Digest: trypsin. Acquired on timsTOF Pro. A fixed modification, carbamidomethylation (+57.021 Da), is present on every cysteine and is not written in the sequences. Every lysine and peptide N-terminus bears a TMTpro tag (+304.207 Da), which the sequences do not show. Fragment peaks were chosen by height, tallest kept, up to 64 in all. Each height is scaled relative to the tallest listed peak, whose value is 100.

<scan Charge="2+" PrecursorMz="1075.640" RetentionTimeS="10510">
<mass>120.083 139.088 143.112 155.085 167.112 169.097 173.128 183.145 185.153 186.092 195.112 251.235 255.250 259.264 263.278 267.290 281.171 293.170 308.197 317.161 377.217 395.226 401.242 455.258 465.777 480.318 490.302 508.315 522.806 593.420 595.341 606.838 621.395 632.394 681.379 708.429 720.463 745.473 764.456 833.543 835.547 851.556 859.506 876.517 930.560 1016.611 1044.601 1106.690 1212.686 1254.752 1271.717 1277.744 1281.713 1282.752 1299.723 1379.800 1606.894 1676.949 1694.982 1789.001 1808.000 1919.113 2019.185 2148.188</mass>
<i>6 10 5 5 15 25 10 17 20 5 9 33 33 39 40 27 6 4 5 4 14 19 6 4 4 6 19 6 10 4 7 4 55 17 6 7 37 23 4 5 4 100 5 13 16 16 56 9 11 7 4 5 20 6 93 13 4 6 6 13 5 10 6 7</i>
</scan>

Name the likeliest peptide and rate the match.
DIVINANPASPPISLLVL
ID confidence: 0.99

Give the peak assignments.
- 851.556: y8
- 1106.690: y11
- 632.394: b3
- 745.473: b4
- 859.506: b5
- 930.560: b6
- 1044.601: b7
- 1212.686: b9
- 1299.723: b10
- 1606.894: b13
- 2019.185: b17
- 833.543: y8-H2O
- 1281.713: b10-H2O
- 1676.949: b14-NH3
- 1789.001: b15-H2O
- 1016.611: a7
- 308.197: internal-PPI
- 395.226: internal-SPPI
- 508.315: internal-PPISL
- 621.395: internal-PPISLL

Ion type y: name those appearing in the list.
y8 and y11.

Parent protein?
Aminoacyl tRNA synthase complex-interacting multifunctional protein 2 (AIMP2, Q9WVM7), residues 121 to 138.

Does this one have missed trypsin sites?
None.